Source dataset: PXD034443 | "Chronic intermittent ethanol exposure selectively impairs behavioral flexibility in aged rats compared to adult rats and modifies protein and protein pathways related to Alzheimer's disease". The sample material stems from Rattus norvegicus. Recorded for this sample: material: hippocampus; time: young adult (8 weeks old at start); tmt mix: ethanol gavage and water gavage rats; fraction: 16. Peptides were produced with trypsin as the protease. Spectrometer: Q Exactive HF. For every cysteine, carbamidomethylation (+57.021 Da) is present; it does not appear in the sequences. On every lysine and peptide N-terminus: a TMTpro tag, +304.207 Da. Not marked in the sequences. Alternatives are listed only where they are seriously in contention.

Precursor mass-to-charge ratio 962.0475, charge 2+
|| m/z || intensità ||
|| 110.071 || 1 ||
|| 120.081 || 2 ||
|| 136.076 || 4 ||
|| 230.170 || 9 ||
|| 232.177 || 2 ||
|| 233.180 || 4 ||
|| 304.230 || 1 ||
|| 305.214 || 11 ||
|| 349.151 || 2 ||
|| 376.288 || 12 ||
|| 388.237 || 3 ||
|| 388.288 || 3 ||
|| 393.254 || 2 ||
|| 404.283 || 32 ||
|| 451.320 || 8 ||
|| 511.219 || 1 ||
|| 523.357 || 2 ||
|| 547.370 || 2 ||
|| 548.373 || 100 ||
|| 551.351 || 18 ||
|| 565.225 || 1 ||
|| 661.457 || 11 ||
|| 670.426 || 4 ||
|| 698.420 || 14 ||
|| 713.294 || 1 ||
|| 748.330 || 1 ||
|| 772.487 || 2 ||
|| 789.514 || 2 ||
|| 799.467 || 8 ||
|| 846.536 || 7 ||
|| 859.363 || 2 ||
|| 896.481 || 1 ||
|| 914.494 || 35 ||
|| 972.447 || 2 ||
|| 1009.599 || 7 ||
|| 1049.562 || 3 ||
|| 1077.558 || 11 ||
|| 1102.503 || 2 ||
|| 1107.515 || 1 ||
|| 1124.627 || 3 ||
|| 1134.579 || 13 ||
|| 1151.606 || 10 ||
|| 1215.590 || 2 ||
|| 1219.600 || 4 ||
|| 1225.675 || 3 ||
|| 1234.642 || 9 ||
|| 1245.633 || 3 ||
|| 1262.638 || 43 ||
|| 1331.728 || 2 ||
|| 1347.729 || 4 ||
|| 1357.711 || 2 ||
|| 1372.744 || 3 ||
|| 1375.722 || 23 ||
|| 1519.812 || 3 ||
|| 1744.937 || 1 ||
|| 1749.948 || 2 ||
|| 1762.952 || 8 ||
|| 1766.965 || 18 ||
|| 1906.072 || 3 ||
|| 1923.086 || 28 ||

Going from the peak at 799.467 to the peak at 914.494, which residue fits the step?
The gap equals 115.027 and corresponds to aspartate (D), which has a residue mass of 115.027.

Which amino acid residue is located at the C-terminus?
K, lysine.

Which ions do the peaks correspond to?
451.32 is y1; 548.37 is y2; 661.46 is y3; 789.51 is y4; 846.54 is y5; 1009.60 is y6; 1124.63 is y7; 1225.68 is y8; 1372.74 is y9; 1519.81 is y10; 404.28 is b1; 551.35 is b2; 698.42 is b3; 799.47 is b4; 914.49 is b5; 1077.56 is b6; 1134.58 is b7; 1262.64 is b8; 1375.72 is b9; 772.49 is y4-17; 896.48 is b5-18; 1357.71 is b9-18; 376.29 is a1; 523.36 is a2; 670.43 is a3; 1049.56 is a6; 1234.64 is a8; 1347.73 is a9; 1923.09 is precursor; 349.15 is int(YGQ); 511.22 is int(FFTD); 120.08 is Imm-F; 136.08 is Imm-Y; 305.21 is whole tag

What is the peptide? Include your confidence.
VFFTDYGQIPK
How sure: almost certain, 99%
Competing matches: none

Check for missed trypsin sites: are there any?
Missed cleavages: none.

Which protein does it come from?
Prolow-density lipoprotein receptor-related protein 1 (Lrp1, G3V928), residues 338 to 348.

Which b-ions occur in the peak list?
b1, b2, b3, b4, b5, b6, b7, b8 and b9.